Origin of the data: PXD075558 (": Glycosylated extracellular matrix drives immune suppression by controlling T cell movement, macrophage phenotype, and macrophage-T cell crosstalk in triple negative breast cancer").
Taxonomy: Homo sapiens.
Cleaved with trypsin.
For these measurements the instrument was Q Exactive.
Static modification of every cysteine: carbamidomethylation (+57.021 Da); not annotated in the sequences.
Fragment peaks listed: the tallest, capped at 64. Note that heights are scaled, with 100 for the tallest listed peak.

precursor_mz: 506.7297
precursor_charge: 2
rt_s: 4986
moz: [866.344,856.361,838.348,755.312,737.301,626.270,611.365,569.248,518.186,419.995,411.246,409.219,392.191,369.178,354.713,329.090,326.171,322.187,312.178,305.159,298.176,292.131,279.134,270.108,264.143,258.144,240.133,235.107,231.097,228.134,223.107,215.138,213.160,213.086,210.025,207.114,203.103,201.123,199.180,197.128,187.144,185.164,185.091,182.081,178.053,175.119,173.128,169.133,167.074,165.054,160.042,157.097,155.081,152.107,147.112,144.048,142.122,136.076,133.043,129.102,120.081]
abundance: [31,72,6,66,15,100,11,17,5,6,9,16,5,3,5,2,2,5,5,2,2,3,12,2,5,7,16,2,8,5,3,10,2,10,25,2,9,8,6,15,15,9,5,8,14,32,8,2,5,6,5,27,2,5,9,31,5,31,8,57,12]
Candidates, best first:
1. [+43.0058]-LTEGCSFR (good, 90%)
Modified residues: carbamylation on the N-terminus; Elemental formula: C41H65N13O15S; Precursor neutral mass: 1011.445 Da
Fragment assignments: 120.081 [imm F], 129.102 [a1], 133.043 [imm C(cam)], 157.097 [b1], 175.119 [y1], 203.103 [internal-TE-CO], 207.114 [internal-SF-CO], 213.086 [internal-TE-H2O], 231.097 [internal-TE], 235.107 [internal-SF], 240.133 [b2-H2O], 258.144 [b2], 305.159 [y2-NH3], 322.187 [y2], 369.178 [b3-H2O], 392.191 [y3-NH3], 409.219 [y3], 569.248 [y4], 626.270 [y5], 737.301 [y6-H2O], 755.312 [y6], 856.361 [y7]